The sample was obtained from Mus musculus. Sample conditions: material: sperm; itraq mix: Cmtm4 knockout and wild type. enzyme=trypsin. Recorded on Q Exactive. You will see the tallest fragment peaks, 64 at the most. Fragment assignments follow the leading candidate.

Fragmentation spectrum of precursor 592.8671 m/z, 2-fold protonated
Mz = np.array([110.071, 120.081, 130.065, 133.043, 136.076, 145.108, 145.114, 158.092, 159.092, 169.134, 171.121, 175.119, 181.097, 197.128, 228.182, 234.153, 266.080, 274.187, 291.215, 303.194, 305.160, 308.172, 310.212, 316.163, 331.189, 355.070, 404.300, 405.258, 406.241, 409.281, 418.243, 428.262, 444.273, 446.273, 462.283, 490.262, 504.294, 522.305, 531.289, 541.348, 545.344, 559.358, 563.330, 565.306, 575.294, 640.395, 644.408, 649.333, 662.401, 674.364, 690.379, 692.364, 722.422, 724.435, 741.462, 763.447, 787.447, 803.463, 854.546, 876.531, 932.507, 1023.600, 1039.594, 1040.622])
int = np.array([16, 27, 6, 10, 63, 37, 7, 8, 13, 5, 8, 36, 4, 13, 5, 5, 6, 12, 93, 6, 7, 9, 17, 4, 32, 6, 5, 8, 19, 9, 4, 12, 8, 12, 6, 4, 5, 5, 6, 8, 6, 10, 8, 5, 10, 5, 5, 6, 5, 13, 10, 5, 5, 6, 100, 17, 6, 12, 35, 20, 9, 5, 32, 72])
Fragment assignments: 145.108 -> whole tag | 158.092 -> y1-NH3 | 159.092 -> imm W | 175.119 -> y1 | 303.194 -> a1 | 310.212 -> LPV internal | 316.163 -> y3-NH3 | 331.189 -> b1 | 409.281 -> PVLV internal | 444.273 -> b2 | 545.344 -> y5 | 640.395 -> b4 | 644.408 -> y6 | 724.435 -> y7-NH3 | 741.462 -> y7 | 854.546 -> y8
Candidate sequences:
1) [iTRAQ4plex]-WLPVLVASR 0.99
Modifications: an iTRAQ 4-plex tag on the N-terminus | Precursor mass error: -0.2 ppm | Explained intensity: 34% | Bonds covered: 5 of 8 | From protein: Equilibrative nucleoside transporter 1 (Slc29a1, Q9JIM1) | Organism: Mus musculus | Measured neutral mass: 1183.720 Da